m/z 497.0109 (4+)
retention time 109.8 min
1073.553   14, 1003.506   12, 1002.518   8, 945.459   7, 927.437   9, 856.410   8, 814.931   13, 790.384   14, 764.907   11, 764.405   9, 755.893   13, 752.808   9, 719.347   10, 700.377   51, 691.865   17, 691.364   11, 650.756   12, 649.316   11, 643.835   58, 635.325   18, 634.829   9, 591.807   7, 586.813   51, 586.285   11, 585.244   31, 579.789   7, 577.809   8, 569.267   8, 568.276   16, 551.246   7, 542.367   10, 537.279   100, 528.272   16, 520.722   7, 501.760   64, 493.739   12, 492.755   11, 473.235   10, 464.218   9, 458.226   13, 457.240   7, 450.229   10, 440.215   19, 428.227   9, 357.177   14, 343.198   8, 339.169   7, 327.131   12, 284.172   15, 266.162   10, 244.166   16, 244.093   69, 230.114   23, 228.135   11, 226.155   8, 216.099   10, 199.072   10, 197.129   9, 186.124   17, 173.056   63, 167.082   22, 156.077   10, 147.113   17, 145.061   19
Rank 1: DGALTQLNVAFSREQAHK (prob. 99%)
PTMs: none; Molecular formula: C85H137N27O28; Calculated monoisotopic mass: 1984.0126 Da; Bond coverage: 12 of 17; From protein: NADPH--cytochrome P450 reductase (Por, P37040); Location: 585-602; Observed mass: 1984.014 Da
Fragment annotation: 145.061 = a2, 147.113 = y1, 173.056 = b2, 216.099 = a3, 228.135 = internal LN, 230.114 = internal TQ, 244.093 = b3, 266.162 = y2-18, 284.172 = y2, 339.169 = b4-18, 343.198 = internal LTQ, 357.177 = b4, 428.227 = y7^2+, 440.215 = b5-18, 457.240 = internal TQLN, 458.226 = b5, 492.755 = p-17^4+, 501.760 = y8^2+, 528.272 = y9-18^2+, 537.279 = y9^2+, 568.276 = b6-18, 577.809 = y10-18^2+, 586.285 = b6, 586.813 = y10^2+, 634.829 = y11-18^2+, 635.325 = y11-17^2+, 643.835 = y11^2+, 691.865 = y12-17^2+, 700.377 = y12^2+, 755.893 = y13-17^2+, 764.405 = y13^2+, 764.907 = y13^2+ M+1, 814.931 = y14^2+, 1002.518 = y8, 1073.553 = y9

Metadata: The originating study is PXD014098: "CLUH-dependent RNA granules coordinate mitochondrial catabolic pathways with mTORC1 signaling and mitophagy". This sample is of Mus musculus origin. Proteins were subjected to digestion with trypsin. Fragmentation was carried out by HCD, with Q Exactive as the instrument.